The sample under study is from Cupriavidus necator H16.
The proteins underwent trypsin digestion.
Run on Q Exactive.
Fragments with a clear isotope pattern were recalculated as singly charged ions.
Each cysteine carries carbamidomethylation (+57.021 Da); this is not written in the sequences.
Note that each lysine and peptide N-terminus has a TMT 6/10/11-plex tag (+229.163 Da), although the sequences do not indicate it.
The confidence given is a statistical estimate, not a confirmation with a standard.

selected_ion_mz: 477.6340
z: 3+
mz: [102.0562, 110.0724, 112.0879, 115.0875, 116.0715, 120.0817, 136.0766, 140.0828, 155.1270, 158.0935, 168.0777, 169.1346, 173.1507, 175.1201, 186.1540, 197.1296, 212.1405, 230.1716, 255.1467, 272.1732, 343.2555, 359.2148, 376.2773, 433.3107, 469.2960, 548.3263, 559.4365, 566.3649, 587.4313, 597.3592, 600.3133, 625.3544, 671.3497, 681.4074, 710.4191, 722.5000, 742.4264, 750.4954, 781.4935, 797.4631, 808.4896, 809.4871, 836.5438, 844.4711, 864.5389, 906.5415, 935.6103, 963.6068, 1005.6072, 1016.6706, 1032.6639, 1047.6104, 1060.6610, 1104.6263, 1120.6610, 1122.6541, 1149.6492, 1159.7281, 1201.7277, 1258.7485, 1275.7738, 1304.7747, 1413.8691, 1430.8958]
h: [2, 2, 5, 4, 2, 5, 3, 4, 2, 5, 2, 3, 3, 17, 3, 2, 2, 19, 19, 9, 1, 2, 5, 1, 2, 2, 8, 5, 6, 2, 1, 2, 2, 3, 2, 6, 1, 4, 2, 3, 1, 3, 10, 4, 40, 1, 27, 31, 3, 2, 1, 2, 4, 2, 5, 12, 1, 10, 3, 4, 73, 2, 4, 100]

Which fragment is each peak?
112.0879  imm(R-NH3)
136.0766  imm(Y)
158.0935  y1-NH3
175.1201  y1
230.1716  whole tag
255.1467  y2-NH3
272.1732  y2
559.4365  a1
587.4313  b1
681.4074  y6
722.5000  a2
750.4954  b2
836.5438  a3
844.4711  y7
864.5389  b3
935.6103  a4
963.6068  b4
1032.6639  a5
1060.6610  b5
1159.7281  b6
1430.8958  parent

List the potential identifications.
KYNVPVPR, probability 0.99

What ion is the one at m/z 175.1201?
mz=175.1201; ion=y1; description=the last residue (R), charge 1+